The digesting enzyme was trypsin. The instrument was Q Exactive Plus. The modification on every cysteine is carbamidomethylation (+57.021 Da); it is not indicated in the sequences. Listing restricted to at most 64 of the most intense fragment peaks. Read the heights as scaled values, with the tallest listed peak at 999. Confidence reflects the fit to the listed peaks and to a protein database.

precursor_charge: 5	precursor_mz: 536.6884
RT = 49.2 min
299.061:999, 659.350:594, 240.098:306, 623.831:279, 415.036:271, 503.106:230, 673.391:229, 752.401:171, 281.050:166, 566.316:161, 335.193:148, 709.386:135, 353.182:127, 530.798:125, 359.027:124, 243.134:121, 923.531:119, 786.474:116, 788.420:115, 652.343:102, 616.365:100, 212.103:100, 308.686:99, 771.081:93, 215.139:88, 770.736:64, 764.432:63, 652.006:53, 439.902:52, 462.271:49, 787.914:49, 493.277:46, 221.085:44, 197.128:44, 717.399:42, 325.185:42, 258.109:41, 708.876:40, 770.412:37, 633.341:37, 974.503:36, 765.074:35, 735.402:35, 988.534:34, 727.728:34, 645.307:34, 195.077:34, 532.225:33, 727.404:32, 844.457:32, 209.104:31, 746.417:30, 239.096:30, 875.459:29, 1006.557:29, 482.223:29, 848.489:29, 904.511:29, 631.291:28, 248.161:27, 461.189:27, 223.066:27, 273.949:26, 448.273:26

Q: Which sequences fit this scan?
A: EQIELLHELASVADAHHLGPAISTK (prob. 99%)

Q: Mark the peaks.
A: {"248.161": "y2", "335.193": "y3", "448.273": "y4", "616.365": "y6", "308.686": "y6++", "673.391": "y7", "786.474": "y8", "923.531": "y9", "462.271": "y9++", "530.798": "y10++", "566.316": "y11++", "623.831": "y12++", "659.350": "y13++", "439.902": "y13+++", "708.876": "y14++", "752.401": "y15++", "787.914": "y16++", "844.457": "y17++", "652.006": "y19+++", "727.404": "y21+++", "770.412": "y22+++", "258.109": "b2", "240.098": "b2-H2O", "353.182": "b3-H2O", "482.223": "b4-H2O", "709.386": "b6-NH3", "974.503": "b8-H2O", "209.104": "internal AH", "215.139": "internal IE-CO", "243.134": "internal IE", "461.189": "internal DAHH", "493.277": "internal ELLH", "652.343": "y19+++ iso1"}

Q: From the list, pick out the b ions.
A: b2.